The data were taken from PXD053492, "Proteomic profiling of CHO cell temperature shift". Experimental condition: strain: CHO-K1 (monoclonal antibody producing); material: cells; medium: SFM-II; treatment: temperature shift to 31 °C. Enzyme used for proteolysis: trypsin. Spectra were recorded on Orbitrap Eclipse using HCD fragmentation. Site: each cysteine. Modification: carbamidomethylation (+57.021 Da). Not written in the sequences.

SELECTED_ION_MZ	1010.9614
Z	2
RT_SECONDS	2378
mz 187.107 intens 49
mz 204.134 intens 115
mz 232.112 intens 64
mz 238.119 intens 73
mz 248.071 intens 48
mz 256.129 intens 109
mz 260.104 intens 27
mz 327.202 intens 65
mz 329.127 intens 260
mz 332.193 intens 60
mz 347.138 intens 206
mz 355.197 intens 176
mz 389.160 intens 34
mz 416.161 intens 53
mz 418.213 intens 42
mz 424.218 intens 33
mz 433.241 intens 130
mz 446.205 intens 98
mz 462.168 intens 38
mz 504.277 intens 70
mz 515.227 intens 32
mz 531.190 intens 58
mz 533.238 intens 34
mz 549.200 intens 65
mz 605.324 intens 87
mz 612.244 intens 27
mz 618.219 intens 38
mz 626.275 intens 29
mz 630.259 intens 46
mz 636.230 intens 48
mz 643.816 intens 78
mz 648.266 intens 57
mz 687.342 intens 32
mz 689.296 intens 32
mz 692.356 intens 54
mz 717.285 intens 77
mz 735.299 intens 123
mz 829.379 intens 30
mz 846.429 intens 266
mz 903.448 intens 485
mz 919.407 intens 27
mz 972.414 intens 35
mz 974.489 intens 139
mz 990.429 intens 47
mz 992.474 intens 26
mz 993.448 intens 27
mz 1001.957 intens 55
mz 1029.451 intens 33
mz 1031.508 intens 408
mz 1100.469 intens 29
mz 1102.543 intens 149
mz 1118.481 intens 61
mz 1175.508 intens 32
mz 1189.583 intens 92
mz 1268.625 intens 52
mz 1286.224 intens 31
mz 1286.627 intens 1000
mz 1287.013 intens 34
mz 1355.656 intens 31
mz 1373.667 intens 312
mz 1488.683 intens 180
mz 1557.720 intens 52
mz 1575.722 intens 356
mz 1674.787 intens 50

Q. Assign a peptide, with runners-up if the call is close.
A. VSCVSDSPSAGAGPGSTATQGK
How sure: 99%
Competing matches: none

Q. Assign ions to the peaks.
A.
204.134 y2+
332.193 y3+
433.241 y4+
504.277 y5+
605.324 y6+
692.356 y7+
846.429 y9+
903.448 y10+
974.489 y11+
1031.508 y12+
1102.543 y13+
1189.583 y14+
1286.627 y15+
643.816 y15++
1373.667 y16+
687.342 y16++
1488.683 y17+
1575.722 y18+
1674.787 y19+
187.107 b2+
347.138 b3+
446.205 b4+
533.238 b5+
648.266 b6+
735.299 b7+
990.429 b10+
1118.481 b12+
1175.508 b13+
1268.625 y15-H2O+
1355.656 y16-H2O+
1557.720 y18-H2O+
829.379 y19-NH3++
329.127 b3-H2O+
515.227 b5-H2O+
630.259 b6-H2O+
717.285 b7-H2O+
972.414 b10-H2O+
1100.469 b12-H2O+
418.213 a4+
1001.957 parent-H2O++
232.112 internal-CV-CO
238.119 internal-PSA-H2O
248.071 internal-SC
256.129 internal-PSA
260.104 internal-CV
462.168 internal-CVSD

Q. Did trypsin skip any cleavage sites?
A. None present.

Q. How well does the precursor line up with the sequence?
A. Error in ppm: -4.2 (calculated m/z 1010.9657).